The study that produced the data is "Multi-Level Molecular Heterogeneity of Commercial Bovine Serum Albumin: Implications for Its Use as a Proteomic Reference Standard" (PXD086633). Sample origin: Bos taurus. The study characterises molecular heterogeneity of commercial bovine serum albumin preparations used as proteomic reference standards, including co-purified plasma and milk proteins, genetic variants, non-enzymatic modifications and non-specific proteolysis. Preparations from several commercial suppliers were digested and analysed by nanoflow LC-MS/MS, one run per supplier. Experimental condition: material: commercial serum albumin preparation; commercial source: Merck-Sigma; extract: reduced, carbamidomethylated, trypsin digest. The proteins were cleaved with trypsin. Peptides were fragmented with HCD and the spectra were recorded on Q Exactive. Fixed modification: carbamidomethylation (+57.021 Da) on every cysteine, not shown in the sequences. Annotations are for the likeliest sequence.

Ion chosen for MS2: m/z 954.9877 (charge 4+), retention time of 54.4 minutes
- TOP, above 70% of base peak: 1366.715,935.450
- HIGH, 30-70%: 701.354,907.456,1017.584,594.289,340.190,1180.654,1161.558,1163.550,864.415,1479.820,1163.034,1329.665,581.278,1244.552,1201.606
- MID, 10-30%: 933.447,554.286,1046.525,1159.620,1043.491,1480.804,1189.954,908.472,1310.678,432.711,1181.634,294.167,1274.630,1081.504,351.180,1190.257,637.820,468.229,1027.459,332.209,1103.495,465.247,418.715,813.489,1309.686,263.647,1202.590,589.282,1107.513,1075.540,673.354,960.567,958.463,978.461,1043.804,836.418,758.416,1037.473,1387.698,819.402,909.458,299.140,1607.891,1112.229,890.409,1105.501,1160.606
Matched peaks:
mz,ion
1366.715,y12
1017.584,y9
594.289,b5
1180.654,y10
1479.820,y13
933.447,b8
1046.525,b9
1159.620,b10
1310.678,y11 isotope
332.209,b3-H2O
465.247,b4
813.489,y7
1309.686,y11
960.567,y8
958.463,b16-NH3 2+
836.418,b21 3+
819.402,b7
1607.891,y14
Match: HLVDEPQNLIKQNCDQFEKLGEYGFQNALIVR with an M+1 precursor
Probability: 70%
Not ruled out: HLVDEPQNLIKQN(deam)CDQFEKLGEYGFQNALIVR (prob. 10%); HLVDEPQNLIKQ(deam)NCDQFEKLGEYGFQNALIVR (prob. 5%); HLVDEPQNLIKQNCDQ(deam)FEKLGEYGFQNALIVR (prob. 5%)
From protein: Albumin (ALB, P02769); Taxon: Bos taurus; Precursor neutral mass: 3815.922 Da (M+1 peak)